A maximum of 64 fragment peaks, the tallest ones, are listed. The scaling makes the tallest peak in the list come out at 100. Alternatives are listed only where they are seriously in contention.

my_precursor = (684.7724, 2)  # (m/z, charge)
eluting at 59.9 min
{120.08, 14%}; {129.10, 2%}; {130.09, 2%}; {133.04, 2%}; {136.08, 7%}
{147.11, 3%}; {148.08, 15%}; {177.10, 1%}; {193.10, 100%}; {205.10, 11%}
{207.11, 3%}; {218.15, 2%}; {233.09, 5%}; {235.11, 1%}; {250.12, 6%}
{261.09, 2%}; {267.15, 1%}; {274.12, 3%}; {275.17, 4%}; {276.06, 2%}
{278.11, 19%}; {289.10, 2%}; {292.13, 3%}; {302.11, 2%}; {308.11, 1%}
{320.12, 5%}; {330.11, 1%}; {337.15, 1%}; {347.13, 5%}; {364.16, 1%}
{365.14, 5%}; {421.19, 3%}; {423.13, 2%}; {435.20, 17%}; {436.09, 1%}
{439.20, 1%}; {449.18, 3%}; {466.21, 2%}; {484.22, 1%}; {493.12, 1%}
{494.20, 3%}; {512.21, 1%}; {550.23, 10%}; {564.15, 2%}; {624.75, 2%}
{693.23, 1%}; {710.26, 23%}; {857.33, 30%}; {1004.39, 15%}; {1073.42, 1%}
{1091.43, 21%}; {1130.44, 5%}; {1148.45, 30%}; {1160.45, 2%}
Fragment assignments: 147.11 (y1 +K) | 218.15 (y2 +A) | 275.17 (y3 +G) | 435.20 (y4 +C(+57.02)) | 550.23 (y5 +D) | 710.26 (y6 +C(+57.02)) | 857.33 (y7 +F) | 1004.39 (y8 +F) | 1091.43 (y9 +S) | 1148.45 (y10 +G) | 278.11 (b2 +(+57.02)-YG) | 365.14 (b3 +S) | 512.21 (b4 +F) | 129.10 (y1-H2O) | 130.09 (y1-NH3) | 693.23 (y6-NH3) | 1073.42 (y9-H2O) | 1130.44 (y10-H2O) | 347.13 (b3-H2O) | 494.20 (b4-H2O) | 193.10 (a1) | 250.12 (a2) | 337.15 (a3) | 484.22 (a4) | 207.11 (internal-SF-CO) | 235.11 (internal-SF) | 274.12 (internal-GSF-H2O) | 276.06 (internal-C(+57.02)D) | 289.10 (internal-C(+57.02)GA) | 292.13 (internal-GSF) | 308.11 (internal-FC(+57.02)) | 423.13 (internal-FC(+57.02)D) | 436.09 (internal-C(+57.02)DC(+57.02)) | 439.20 (internal-GSFF) | 493.12 (internal-C(+57.02)DC(+57.02)G) | 120.08 (immonium F) | 133.04 (immonium C(cam)) | 136.08 (immonium Y)
Call: (+57.02)-YGSFFC(+57.02)DC(+57.02)GAK
Assignment confidence: 0.65
Observed mass: 1367.530 Da

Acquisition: The proteins were cleaved with trypsin. Acquired on Orbitrap Exploris 480 with HCD.